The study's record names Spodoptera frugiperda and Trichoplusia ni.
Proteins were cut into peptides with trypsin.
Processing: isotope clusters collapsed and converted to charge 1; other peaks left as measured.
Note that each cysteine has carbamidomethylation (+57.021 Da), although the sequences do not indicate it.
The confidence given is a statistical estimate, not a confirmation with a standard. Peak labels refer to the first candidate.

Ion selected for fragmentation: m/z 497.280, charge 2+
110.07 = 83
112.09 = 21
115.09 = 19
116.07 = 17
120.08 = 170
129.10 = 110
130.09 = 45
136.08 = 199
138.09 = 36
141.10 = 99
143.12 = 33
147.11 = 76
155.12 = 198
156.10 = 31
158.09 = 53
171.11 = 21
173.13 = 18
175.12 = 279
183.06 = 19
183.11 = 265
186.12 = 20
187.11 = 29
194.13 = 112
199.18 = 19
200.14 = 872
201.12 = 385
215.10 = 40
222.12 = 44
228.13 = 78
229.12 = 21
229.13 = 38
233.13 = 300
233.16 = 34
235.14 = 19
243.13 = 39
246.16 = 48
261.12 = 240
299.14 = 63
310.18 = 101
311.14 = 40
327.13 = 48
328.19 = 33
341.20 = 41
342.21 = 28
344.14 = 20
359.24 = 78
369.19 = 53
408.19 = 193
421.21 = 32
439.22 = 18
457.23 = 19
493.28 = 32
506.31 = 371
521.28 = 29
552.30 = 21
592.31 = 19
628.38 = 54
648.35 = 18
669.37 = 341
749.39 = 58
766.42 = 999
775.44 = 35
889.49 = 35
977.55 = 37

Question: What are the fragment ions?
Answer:
112.09,imm R-17
120.08,imm F
136.08,imm Y
158.09,y1-17
175.12,y1
200.14,a2
228.13,b2
229.13,y2-17
233.13,internal PY-28
246.16,y2
261.12,internal PY
311.14,internal YF
342.21,y3-17
359.24,y3
408.19,internal PYF
506.31,y4
521.28,internal LPYF
592.31,internal PYFIA
669.37,y5
749.39,y6-17
766.42,y6

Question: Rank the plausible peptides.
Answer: {"NLPYFIAR": "99%"}

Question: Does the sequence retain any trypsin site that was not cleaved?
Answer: None present.

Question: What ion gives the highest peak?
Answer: The identity of the m/z 766.42 peak is y6: the last 6 residues (PYFIAR), charge 1+.

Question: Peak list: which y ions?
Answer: y1, y2, y3, y4, y5 and y6.